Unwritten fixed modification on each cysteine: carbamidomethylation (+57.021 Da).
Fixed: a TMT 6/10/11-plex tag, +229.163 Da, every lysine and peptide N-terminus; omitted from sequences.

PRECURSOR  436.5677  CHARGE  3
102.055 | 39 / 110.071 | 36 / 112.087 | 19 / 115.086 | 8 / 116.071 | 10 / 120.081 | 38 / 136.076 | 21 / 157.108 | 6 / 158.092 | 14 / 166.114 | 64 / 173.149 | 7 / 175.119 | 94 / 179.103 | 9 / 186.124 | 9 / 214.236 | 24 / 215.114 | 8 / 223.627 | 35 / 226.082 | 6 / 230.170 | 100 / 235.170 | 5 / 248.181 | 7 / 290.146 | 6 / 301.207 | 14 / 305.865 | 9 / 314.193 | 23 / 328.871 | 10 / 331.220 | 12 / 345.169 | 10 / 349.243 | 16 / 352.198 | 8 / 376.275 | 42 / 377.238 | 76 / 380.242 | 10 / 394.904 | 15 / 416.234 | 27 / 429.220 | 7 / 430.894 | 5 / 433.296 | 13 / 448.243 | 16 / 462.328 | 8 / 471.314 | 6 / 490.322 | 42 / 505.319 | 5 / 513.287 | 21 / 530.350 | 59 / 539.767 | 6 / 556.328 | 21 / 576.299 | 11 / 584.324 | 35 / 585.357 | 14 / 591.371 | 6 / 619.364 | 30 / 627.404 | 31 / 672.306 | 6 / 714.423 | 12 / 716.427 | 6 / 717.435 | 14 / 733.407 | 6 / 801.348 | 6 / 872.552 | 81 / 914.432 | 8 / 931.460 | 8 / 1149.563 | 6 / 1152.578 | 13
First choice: FLENEDRR - 0.99
Mods: only the fixed ones; Elemental formula: C53[13C]4H91N16[15N]O18; Calculated mass: 1306.6833 Da; Precursor error: -1.5 ppm; Matched intensity: 51%; Bond coverage: 7 of 7; From protein: Alpha-1-antitrypsin (SERPINA1, P01009); Precursor neutral mass: 1306.681 Da
Marked peaks: imm(E) (102.055), imm(R-NH3) (112.087), imm(F) (120.081), y1-H2O (157.108), y1-NH3 (158.092), y2++ (166.114), y1 (175.119), y3-NH3++ (215.114), y3++ (223.627), tag ion (230.170), y2-NH3 (314.193), y2 (331.220), y5++ (345.169), a1 (349.243), b1 (377.238), y3-NH3 (429.220), precursor-NH3+++ (430.894), a2 (462.328), b2 (490.322), a3 (591.371), b3 (619.364), y5-NH3 (672.306), b4 (733.407), y6-NH3 (801.348), y7-NH3 (914.432), y7 (931.460)

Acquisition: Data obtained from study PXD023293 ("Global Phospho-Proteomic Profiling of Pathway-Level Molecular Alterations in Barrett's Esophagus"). The biological source of the sample is Homo sapiens. Sample conditions: material: esophageal biopsy; multiplexed: Barrett's esophagus, paired adjacent normal and non-Barrett's control biopsies. Proteins were digested with trypsin. Mass spectrometer used: Q Exactive HF-X. Fragment peaks have been charge-reduced to 1+ wherever their charge could be determined.